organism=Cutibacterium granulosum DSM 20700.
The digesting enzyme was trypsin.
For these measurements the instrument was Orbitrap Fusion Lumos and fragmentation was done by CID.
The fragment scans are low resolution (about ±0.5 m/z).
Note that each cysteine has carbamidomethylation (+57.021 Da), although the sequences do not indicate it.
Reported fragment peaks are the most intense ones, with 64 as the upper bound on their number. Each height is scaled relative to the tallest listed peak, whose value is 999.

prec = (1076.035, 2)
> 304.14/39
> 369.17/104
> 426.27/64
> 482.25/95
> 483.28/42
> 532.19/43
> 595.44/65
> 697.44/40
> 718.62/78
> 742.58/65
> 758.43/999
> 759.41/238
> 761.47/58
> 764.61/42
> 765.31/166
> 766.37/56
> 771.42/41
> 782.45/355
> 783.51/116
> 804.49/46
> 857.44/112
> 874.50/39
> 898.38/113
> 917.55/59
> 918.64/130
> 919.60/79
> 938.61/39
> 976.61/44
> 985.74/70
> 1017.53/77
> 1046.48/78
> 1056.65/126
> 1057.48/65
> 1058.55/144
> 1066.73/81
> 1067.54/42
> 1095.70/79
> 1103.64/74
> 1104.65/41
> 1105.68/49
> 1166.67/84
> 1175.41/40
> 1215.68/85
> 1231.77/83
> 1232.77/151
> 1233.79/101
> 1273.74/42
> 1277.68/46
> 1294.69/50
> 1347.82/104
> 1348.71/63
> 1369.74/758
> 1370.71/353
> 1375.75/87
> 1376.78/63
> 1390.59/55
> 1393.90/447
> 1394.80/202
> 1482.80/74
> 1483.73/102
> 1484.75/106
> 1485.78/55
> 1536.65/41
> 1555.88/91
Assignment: AGIDPTNLPTDAQVPELDER (90%)
Chemical formula: C91H147N25O35
Calculated monoisotopic mass: 2150.0491 Da
Backbone bonds with an ion: 8 of 19
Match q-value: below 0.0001
Neutral mass: 2150.055 Da
Assigned peaks:
304.14	y2
426.27	a5
758.43	y6
759.41	y6 13C
764.61	b8-H2O
765.31	b8-NH3
766.37	b8-NH3 13C
782.45	b8
783.51	b8 13C
857.44	y7
898.38	y16++
985.74	y8
1056.65	y9
1057.48	y9 13C
1095.70	b11
1166.67	b12
1277.68	b13-NH3
1294.69	b13
1369.74	y12
1370.71	y12 13C
1375.75	b14-H2O
1393.90	b14
1394.80	b14 13C
1482.80	y13